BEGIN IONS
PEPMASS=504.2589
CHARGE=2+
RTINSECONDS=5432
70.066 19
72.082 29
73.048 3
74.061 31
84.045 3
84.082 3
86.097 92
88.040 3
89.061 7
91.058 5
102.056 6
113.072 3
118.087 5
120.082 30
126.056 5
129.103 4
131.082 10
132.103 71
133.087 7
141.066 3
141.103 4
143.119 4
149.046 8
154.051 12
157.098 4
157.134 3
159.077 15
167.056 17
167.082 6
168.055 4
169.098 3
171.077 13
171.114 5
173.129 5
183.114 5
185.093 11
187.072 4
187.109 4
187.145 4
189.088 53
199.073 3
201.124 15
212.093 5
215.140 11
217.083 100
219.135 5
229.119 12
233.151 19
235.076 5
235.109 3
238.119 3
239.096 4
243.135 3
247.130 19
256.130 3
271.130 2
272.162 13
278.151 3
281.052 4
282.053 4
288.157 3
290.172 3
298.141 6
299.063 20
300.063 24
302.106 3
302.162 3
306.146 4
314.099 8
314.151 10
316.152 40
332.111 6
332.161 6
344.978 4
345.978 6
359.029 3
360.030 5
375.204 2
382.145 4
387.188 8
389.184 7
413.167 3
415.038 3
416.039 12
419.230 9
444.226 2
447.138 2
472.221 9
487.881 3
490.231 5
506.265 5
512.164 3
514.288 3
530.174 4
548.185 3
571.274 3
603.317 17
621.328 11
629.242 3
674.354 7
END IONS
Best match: SEVAPSFGTL
Reliability: firm, 99%
Precursor error: +6.1 ppm
Protein: Nucleoporin NUP188 (NUP188, Q5SRE5)
Location: 1601-1610
Protein's organism: Homo sapiens
Measured neutral mass: 1006.503 Da
Annotation: 217.083 b2 | 86.097 L/I immonium | 132.103 y1 | 189.088 a2 | 316.152 b3 | 74.061 T immonium | 120.082 F immonium | 72.082 V immonium | 233.151 y2 | 70.066 P immonium | 603.317 y6-H2O | 201.124 internal-EV-CO | 159.077 internal-GT | 272.162 y3-H2O | 229.119 internal-EV | 215.140 y2-H2O | 185.093 internal-PS | 621.328 y6 | 131.082 internal-GT-CO | 314.151 internal-PSF-H2O | 419.230 y4-H2O | 387.188 b4 | 674.354 y7-H2O | 389.184 internal-PSFG | 332.161 internal-PSF | 298.141 b3-H2O | 167.082 internal-PS-H2O | 102.056 E immonium | 171.114 internal-VA | 490.231 internal-PSFGT | 506.265 y5-H2O | 143.119 internal-VA-CO | 306.146 internal-FGT | 157.098 internal-PS-CO | 141.103 internal-AP-CO | 141.066 internal-GT-H2O | 571.274 b6 | 288.157 a3 | 199.073 b2-H2O | 238.119 internal-APS-H2O | 169.098 internal-AP | 235.109 internal-SF | 84.045 E-H2O immonium | 256.130 internal-APS | 290.172 y3

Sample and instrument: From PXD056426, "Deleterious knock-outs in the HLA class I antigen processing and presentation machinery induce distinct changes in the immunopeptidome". The sample is from Homo sapiens. Recorded for this sample: strain: HAP1; material: cultured cells; extract: HLA class I immunopeptides (W6/32 immunoprecipitation). No protease was used to prepare these peptides. Spectra from Q Exactive HF, fragmentation method HCD.